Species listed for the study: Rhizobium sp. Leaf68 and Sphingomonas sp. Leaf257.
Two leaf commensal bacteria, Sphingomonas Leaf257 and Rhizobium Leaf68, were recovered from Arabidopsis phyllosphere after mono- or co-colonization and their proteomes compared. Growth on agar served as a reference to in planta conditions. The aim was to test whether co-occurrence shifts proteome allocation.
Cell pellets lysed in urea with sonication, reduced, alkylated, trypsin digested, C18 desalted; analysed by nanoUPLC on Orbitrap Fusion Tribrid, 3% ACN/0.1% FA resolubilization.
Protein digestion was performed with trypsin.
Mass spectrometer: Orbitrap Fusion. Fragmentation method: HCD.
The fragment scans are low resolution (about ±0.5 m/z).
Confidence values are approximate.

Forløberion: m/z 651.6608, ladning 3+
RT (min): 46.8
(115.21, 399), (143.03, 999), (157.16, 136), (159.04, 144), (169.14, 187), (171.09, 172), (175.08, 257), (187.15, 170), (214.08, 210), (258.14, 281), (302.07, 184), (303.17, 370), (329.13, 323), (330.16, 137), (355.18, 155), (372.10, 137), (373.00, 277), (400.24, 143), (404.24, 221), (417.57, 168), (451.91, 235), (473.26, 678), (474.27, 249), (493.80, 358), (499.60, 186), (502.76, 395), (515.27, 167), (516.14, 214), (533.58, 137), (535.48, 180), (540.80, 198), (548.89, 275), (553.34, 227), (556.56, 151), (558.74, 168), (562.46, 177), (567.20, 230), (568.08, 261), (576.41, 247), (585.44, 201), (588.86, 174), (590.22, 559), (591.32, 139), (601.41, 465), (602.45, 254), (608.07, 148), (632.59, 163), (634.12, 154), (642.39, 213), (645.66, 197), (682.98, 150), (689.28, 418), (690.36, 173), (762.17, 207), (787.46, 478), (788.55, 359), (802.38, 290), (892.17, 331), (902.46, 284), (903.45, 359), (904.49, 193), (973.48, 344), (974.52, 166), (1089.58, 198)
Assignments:
- 143.03: a2
- 590.22: y6
- 689.28: y7
- 502.76: b9 2+
- 903.45: b8
- 493.80: b9-H2O 2+
- 892.17: y16 2+
- 329.13: y3-H2O
- 802.38: y8
- 258.14: y2-H2O
- 175.08: y1
- 576.41: b10 2+
- 567.20: b10-H2O 2+
- 404.24: y4
- 516.14: y5-NH3
- 762.17: y14 2+
- 585.44: y11-H2O 2+
- 645.66: prec-H2O 3+
- 904.49: b8 M+1
- 302.07: b3
- 690.36: y7 M+1
- 171.09: b2
- 591.32: y6 M+1
Best candidate: AVMEHTPHTFLVGEGATR
Probability: 99%
Modifications: none
Chemical formula: C85H133N25O26S
Mass error: +1.6 ppm
Explained intensity: 42%
Bonds covered: 10 of 17
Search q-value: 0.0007
Measured neutral mass: 1951.961 Da